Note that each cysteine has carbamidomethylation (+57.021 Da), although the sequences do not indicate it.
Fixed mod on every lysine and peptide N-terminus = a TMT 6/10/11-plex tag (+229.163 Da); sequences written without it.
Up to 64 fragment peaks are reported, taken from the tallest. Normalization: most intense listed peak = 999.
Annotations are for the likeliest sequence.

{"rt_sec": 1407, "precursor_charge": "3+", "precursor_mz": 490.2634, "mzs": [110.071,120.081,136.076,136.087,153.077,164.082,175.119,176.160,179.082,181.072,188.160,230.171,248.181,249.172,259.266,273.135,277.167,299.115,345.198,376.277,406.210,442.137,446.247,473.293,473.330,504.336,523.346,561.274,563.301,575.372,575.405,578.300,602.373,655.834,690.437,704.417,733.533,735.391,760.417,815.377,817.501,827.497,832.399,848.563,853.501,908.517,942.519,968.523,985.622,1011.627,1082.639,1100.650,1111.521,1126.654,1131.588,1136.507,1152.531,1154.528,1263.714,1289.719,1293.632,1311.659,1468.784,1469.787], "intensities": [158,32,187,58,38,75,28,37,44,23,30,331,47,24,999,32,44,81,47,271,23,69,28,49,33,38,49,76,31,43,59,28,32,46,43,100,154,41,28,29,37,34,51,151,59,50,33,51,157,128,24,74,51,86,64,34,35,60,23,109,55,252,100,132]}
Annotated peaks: 120.081: imm. F; 230.171: cleaved tag; 345.198: b1; 376.277: y1; 446.247: b2; 523.346: y2; 561.274: b3; 735.391: y4-NH3; 815.377: b5-NH3; 832.399: b5; 908.517: y5; 1468.784: precursor; 1469.787: precursor isotope
Top candidate: DTDRDNFK
P(correct): 90%
Modifications: only the fixed ones
Elemental formula: C57[13C]8H103N15[15N]2O21
Matched intensity: 23%
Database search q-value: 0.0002
Species: Bacillus subtilis
Observed mass: 1467.768 Da

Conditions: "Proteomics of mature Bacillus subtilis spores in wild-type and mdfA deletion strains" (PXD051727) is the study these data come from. This sample is of Bacillus subtilis PY79 origin. Sample conditions: strain: PY79; material: mature spores; extract: high pH reversed-phase peptide fraction; fraction: 1. Protein digestion was performed with trypsin. Tandem mass spectra were obtained on Orbitrap Fusion.